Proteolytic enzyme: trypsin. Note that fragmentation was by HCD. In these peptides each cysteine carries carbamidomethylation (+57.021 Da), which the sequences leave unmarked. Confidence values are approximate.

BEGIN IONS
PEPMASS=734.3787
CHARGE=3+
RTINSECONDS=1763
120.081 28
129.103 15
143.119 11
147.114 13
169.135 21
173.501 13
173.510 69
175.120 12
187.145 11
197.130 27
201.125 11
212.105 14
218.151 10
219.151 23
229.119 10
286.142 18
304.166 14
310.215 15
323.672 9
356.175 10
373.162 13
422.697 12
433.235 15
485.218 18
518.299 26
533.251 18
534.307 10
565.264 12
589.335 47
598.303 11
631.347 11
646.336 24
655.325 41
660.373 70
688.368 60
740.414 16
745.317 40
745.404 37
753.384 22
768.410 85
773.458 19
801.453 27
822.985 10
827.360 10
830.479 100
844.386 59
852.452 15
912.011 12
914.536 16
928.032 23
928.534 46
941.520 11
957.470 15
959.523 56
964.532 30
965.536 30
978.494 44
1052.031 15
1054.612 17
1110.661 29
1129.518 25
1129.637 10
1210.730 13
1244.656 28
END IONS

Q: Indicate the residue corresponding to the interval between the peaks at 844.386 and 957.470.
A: A residue mass of 113.084, that of leucine or isoleucine (L/I), matches the observed gap of 113.084.

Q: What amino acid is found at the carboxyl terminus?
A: Arginine (R).

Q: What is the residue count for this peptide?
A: 22 residues long.

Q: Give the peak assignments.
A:
ion	m/z
y1 +R	175.12
y2 +E	304.17
y4 +TI	518.30
y5 +A	589.34
y6 +A	660.37
y7 +L	773.46
y8 +G	830.48
y9 +E	959.52
y11 +GL	1129.64
y12 +D	1244.66
b8	745.32
b8^2	373.16
b9 +V	844.39
b9^2	422.70
b10 +I	957.47
b12 +DG	1129.52
b12^2	565.26
y9-18	941.52
b9-17	827.36
IDG internal	286.14

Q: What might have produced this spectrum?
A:
#1 SGDKGDANVIDGLEGLAATIER - 0.99
Apparently also in the isolation window: AFHELGIPVIPNPSHIVPVLIGNADLAK (4+), giving y1 147.11, y2 218.15, b3 356.18, b4 485.22, b5 598.30, y6 631.35, b6 655.33, y7 688.37, b7 768.41, y8 801.45, y9 914.54, b9 964.53, y11 1110.66